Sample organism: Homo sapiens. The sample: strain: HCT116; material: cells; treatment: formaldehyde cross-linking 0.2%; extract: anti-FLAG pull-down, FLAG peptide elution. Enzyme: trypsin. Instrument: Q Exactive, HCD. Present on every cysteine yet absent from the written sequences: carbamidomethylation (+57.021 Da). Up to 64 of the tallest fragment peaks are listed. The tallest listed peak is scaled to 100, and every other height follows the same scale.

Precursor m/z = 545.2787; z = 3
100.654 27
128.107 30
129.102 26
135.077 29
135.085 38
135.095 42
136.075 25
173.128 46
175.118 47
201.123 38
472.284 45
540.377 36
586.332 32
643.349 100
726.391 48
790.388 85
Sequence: VTADVTSAVM[+15.9949]GNPVTR (confidence 0.90)
Modifications: oxidation on M10
Theoretical neutral mass: 1632.8141 Da
Precursor error: +0.1 ppm
Observed mass: 1632.814 Da
Residues whose order the peaks leave open: V1-T2, A3-V9, P13-T15
Annotation: 173.13 a2, 175.12 y1, 201.12 b2, 472.28 y4, 586.33 y5, 643.35 y6, 726.39 y7-CH4SO, 790.39 y7